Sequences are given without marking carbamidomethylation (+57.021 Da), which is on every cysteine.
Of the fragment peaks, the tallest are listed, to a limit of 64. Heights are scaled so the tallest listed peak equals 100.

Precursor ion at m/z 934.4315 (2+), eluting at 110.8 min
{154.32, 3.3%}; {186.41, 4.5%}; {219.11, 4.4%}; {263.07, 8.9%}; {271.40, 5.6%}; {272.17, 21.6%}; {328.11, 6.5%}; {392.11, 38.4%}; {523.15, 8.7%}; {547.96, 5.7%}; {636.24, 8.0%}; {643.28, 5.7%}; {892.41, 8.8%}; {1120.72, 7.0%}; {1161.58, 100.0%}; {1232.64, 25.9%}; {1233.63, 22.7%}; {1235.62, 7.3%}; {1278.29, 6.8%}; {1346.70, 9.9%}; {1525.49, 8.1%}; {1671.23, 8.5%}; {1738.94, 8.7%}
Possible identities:
  DM(ox)EMLAPGYTQTLEPR: 0.90
Mods: oxidation on M2
Chemical formula: C79H126N20O28S2
Monoisotopic mass: 1866.8492 Da
Matched intensity: 67%
Backbone bonds with an ion: 6 of 15
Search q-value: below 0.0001
Source protein: LPS-assembly protein LptD (lptD, Q8XA13)
Location: 496-511
Neutral mass: 1866.848 Da
Peak identities:
263.07  b2
272.17  y2
328.11  b3-64
392.11  b3
523.15  b4
636.24  b5
643.28  b6-64
1161.58  y10
1232.64  y11

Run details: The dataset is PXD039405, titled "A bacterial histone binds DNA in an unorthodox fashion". Sample conditions: organism: Bdellovibrio bacteriovorus; material: cells; extract: whole cell extract; method: Q Exactive, HCD, 120 min gradient. The protein sample was treated with trypsin for digestion. The technique used to fragment the peptides was HCD.